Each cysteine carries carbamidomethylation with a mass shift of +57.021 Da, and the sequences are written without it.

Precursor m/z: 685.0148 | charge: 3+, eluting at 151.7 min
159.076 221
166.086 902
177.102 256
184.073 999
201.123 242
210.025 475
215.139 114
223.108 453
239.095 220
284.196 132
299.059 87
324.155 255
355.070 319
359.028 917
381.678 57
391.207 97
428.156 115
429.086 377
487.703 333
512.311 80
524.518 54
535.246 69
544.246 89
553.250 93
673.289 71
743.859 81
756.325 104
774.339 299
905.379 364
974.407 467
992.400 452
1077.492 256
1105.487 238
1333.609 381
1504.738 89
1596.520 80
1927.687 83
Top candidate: NSERDATMSILDIGLLTGF [very strong]
Monoisotopic mass: 2052.0198 Da
Precursor mass error: +1.4 ppm
Peptide ends: one end was not made by the enzyme
Stretches of unproven order: N1-A6, L11-D12, I13-L16
Peaks accounted for: 159.076: internal TG, 166.086: y1, 184.073: b2-H2O, 201.123: internal SI, 215.139: internal LT, 223.108: y2, 284.196: internal IGL, 324.155: y3, 487.703: b9-H2O^2, 544.246: b10-H2O^2, 553.250: b10^2, 673.289: b6, 756.325: b7-H2O, 774.339: b7, 905.379: b8, 974.407: b9-H2O, 992.400: b9, 1077.492: a10, 1105.487: b10, 1333.609: b12

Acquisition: Sample species: Salmo salar. Experimental condition: material: blood plasma. Digested with trypsin. MS instrument: Q Exactive.